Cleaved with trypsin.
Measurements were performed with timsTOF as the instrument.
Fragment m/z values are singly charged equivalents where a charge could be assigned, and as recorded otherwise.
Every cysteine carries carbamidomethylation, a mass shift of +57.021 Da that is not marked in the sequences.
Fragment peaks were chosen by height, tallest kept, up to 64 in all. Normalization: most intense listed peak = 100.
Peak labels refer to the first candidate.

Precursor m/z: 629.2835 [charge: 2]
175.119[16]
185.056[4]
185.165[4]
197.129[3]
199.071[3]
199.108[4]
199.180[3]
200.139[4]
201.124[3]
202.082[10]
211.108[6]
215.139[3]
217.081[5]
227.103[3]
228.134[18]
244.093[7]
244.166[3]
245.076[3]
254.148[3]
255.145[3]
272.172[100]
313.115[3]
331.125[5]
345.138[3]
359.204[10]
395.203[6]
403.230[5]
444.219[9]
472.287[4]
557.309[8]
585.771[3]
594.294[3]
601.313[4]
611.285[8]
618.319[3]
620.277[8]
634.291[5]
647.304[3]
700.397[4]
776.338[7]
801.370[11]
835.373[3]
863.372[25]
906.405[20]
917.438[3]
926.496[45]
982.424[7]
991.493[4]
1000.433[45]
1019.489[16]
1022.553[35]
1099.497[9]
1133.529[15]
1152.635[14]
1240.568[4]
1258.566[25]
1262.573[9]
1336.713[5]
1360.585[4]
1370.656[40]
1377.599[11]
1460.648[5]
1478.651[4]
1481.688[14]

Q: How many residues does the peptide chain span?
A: The peptide is 11 residues long.

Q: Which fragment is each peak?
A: y1 +R (175.119) | y3 +ID (403.230) | y5 +ED (647.304) | y6 +E (776.338) | y7 +S (863.372) | y8 +H (1000.433) | y9 +V (1099.497) | y10^2+ +A (585.771) | b4 (395.203) | y8-18 (982.424) | p-18^2+ (620.277)

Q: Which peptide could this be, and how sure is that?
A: SAVHSEEDIDR
Assignment confidence: highly likely, 90%
Not ruled out: n/a

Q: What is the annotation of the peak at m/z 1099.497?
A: Ion: y9. m/z: 1099.497. Corresponds to the last 9 residues (VHSEEDIDR), charge 1+.

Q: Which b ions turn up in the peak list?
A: b4.

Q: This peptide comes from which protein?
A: 2-amino-3-ketobutyrate coenzyme A ligase, mitochondrial (Gcat, O88986), residues 390 to 400.

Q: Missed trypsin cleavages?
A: It has none.